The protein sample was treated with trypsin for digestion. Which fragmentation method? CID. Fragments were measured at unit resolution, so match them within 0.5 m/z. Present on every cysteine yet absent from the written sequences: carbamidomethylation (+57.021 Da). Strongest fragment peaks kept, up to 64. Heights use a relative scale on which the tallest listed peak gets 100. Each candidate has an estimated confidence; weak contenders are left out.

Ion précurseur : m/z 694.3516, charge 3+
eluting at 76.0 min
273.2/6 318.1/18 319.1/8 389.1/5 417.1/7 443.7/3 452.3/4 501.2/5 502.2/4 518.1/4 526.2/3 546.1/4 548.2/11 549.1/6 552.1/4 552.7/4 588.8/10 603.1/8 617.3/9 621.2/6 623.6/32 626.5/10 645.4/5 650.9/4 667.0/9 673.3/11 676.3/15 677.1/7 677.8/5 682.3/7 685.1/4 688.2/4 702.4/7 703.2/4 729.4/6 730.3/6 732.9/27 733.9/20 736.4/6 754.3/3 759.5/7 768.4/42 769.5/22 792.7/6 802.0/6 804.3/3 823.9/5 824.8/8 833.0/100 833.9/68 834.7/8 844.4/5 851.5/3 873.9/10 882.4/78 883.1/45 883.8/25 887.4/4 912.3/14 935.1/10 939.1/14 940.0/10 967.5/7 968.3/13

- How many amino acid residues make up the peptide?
  The peptide has 19 residues.

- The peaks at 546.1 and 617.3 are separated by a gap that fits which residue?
  The gap amounts to 71.2; the matching residue is alanine (A) at residue mass 71.0.

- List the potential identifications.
  FGIVEALM(ox)TTVHSMTATQK (90%) / FGIVEALMTTVHSM(ox)TATQK (10%)

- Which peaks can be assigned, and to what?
  * 318.1 = b3
* 417.1 = b4
* 546.1 = b5
* 548.2 = y5
* 588.8 = y16+++
* 617.3 = b6
* 626.5 = y17+++
* 676.3 = y12++
* 730.3 = b7
* 732.9 = y13++
* 768.4 = y14++
* 833.0 = y15++
* 882.4 = y16++
* 939.1 = y17++
* 967.5 = y18++
* 968.3 = b18++

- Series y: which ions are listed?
  y5, y12, y13, y14, y15, y16, y17 and y18.

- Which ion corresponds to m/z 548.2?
  The peak at m/z 548.2 belongs to y5, i.e. the last 5 residues (TATQK), charge 1+.

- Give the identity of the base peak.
  Assignment for m/z 833.0: y15++, i.e. the last 15 residues (EALMTTVHSMTATQK), charge 2+.